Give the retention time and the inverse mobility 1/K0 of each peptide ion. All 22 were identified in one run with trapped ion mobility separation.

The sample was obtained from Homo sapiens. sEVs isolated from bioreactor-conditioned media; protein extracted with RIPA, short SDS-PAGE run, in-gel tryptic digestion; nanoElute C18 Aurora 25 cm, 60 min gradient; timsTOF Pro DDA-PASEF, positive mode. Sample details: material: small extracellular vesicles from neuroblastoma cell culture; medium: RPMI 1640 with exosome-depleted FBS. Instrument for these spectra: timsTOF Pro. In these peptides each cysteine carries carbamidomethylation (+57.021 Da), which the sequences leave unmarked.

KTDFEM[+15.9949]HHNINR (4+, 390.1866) RT 8.0 min; 1/K0 = 0.708
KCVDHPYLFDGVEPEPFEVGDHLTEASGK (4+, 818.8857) RT 38.8 min; 1/K0 = 1.045
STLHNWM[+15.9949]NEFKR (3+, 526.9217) RT 18.8 min; 1/K0 = 0.797
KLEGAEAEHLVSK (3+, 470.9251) RT 13.6 min; 1/K0 = 0.791
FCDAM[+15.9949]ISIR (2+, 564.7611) RT 25.1 min; 1/K0 = 0.881
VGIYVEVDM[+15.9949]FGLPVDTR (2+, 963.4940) RT 49.4 min; 1/K0 = 1.149
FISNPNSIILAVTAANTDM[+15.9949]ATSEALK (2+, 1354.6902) RT 51.1 min; 1/K0 = 1.391
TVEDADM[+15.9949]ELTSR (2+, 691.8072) RT 18.1 min; 1/K0 = 0.950
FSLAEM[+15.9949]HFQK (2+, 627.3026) RT 20.9 min; 1/K0 = 0.951
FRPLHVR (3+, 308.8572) RT 10.7 min; 1/K0 = 0.683
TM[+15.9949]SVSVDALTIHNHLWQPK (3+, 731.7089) RT 33.3 min; 1/K0 = 0.983
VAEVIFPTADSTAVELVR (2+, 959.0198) RT 46.0 min; 1/K0 = 1.157
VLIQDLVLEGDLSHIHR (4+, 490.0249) RT 41.6 min; 1/K0 = 0.763
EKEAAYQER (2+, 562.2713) RT 9.0 min; 1/K0 = 0.857
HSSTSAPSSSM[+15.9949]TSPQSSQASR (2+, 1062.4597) RT 9.2 min; 1/K0 = 1.144
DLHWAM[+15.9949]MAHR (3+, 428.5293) RT 19.3 min; 1/K0 = 0.712
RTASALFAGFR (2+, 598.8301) RT 27.7 min; 1/K0 = 0.917
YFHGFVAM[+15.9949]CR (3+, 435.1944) RT 19.9 min; 1/K0 = 0.732
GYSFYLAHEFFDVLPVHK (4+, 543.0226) RT 50.3 min; 1/K0 = 0.830
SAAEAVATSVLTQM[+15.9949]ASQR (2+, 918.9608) RT 30.9 min; 1/K0 = 1.203
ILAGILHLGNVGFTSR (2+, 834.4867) RT 43.3 min; 1/K0 = 1.125
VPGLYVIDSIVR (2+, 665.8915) RT 48.2 min; 1/K0 = 0.982